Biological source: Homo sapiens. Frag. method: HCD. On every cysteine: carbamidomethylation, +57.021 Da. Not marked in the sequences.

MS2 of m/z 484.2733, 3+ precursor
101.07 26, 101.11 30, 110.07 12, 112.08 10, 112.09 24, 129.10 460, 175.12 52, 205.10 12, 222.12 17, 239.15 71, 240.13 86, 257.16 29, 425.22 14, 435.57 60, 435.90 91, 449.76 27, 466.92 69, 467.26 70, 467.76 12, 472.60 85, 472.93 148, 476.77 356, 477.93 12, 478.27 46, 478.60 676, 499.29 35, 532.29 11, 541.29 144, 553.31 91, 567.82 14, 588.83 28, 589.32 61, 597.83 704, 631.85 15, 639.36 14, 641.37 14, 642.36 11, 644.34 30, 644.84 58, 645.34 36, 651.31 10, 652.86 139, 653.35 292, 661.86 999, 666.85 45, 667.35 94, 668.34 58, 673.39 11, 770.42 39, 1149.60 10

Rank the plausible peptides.
KQIEKRDKYSR 99%

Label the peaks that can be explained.
immonium Q	101.07
a1	101.11
immonium R-NH3	112.09
y1	175.12
b2-H2O	239.15
b2-NH3	240.13
b2	257.16
y3	425.22
b7²⁺	449.76
y7-H2O²⁺	467.76
y7²⁺	476.77
parent-H2O³⁺	478.27
parent-NH3³⁺	478.60
b4	499.29
y8-H2O²⁺	532.29
y8²⁺	541.29
y4	553.31
y9-H2O²⁺	588.83
y9-NH3²⁺	589.32
y9²⁺	597.83
y5-NH3	651.31
y10-H2O²⁺	652.86
y10-NH3²⁺	653.35
y10²⁺	661.86
y5	668.34